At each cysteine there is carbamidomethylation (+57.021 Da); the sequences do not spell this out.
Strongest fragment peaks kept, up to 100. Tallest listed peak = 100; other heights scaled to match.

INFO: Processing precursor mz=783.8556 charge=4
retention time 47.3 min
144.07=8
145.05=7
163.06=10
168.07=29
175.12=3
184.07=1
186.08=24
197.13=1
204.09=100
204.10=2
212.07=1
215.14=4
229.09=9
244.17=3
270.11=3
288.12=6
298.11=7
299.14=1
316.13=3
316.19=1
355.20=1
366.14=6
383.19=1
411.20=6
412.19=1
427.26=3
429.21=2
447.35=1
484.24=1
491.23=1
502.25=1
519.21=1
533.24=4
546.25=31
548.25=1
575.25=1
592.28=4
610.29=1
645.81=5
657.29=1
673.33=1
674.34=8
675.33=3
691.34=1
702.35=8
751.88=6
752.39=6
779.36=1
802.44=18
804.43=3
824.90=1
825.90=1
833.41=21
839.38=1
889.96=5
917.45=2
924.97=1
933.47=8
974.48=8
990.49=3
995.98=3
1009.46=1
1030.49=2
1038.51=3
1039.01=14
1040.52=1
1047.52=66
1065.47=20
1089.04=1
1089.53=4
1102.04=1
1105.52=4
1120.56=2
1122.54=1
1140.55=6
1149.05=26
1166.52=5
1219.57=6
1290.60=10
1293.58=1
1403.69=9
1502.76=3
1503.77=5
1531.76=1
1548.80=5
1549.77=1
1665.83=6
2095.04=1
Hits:
- NNSIYVLANMGDKKPCNR plus an N-glycan near 1038 Da; its composition is open 0.90
Observed mass: 3131.393 Da
Annotation:
175.12 y1+
546.25 y4+
674.34 y5+
802.44 y6+
917.45 y7+
974.48 y8+
1105.52 y9+
1219.57 y10+
610.29 y10++
1290.60 y11+
645.81 y11++
1403.69 y12+
702.35 y12++
1502.76 y13+
751.88 y13++
1665.83 y14+
833.41 y14++
889.96 y15++
933.47 y16++
990.49 y17++
229.09 b2+
316.13 b3+
429.21 b4+
592.28 b5+
691.34 b6+
804.43 b7+
1120.56 b10+
1548.80 b14+
824.90 y14-NH3++
924.97 y16-NH3++
212.07 b2-NH3+
298.11 b3-H2O+
411.20 b4-H2O+
412.19 b4-NH3+
575.25 b5-NH3+
673.33 b6-H2O+
1531.76 b14-NH3+
144.07 HexNAc fragment
168.07 HexNAc-2H2O
186.08 HexNAc-H2O
204.09 HexNAc
366.14 HexHexNAc
1047.52 Y0++
1149.05 Y1++
1503.77 y13+ isotope

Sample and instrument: Organism of origin: Equus caballus. Digest: trypsin. Spectra were acquired by HCD fragmentation.